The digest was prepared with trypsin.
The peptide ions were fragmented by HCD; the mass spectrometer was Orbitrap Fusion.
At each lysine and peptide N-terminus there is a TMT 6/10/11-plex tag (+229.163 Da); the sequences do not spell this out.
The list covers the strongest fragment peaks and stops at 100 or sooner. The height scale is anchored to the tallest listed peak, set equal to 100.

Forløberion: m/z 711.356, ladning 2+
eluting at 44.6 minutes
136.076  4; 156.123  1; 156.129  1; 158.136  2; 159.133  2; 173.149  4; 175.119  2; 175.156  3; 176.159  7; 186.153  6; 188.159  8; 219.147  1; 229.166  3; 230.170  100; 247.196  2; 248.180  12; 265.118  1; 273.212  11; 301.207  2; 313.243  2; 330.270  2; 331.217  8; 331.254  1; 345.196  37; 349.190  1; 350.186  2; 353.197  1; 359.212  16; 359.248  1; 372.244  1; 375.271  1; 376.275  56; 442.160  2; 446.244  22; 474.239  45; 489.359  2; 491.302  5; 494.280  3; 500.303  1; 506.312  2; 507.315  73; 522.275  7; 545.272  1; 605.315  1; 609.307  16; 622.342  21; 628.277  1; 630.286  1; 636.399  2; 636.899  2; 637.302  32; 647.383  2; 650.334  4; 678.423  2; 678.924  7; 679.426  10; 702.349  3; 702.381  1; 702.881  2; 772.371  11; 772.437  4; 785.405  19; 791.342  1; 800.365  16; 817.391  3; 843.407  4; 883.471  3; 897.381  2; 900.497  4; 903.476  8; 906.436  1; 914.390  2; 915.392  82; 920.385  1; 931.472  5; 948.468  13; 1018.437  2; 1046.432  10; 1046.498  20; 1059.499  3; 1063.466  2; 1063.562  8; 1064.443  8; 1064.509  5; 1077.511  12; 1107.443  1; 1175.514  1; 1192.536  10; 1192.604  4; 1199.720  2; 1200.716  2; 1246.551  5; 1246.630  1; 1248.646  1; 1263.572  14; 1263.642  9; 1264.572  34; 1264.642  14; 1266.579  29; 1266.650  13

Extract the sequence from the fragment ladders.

Precursor: m/z 711.356; charge: 2+; neutral mass: 1420.697 Da.

The y ladder begins at 19.018 (water plus a proton) and is read from the C-terminus:
y1 376.275: +357.257 = K(+229.16)
y2 507.315: +131.040 = M
y3 622.342: +115.027 = D
y4 785.405: +163.063 = Y
y5 948.468: +163.063 = Y
y6 1077.511: +129.043 = E
MH+ minus the last y ion: 344.19 = D with the terminal +229.16

Here is the b series, read from the N-terminus and starting from a proton (1.007):
b1 345.196: +344.189 = D with the terminal +229.16
b2 474.239: +129.043 = E
b3 637.302: +163.063 = Y
b4 800.365: +163.063 = Y
b5 915.392: +115.027 = D
b6 1046.432: +131.040 = M
Mass difference, last b ion to MH+ minus H2O: 357.26 = K(+229.16)

Calculated mass 1420.695 Da; matched peptide DEYYDMK.

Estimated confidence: 99%
Ion assignments: 136.076 is immonium Y, 230.170 is tag ion, 345.196 is b1, 359.248 is y1-NH3, 376.275 is y1, 442.160 is internal YYD, 446.244 is a2, 474.239 is b2, 507.315 is y2, 605.315 is y3-NH3, 609.307 is a3, 622.342 is y3, 637.302 is b3, 702.349 is p-H2O++, 772.371 is a4, 785.405 is y4, 800.365 is b4, 897.381 is b5-H2O, 915.392 is b5, 948.468 is y5, 1018.437 is a6, 1046.432 is b6, 1059.499 is y6-H2O, 1077.511 is y6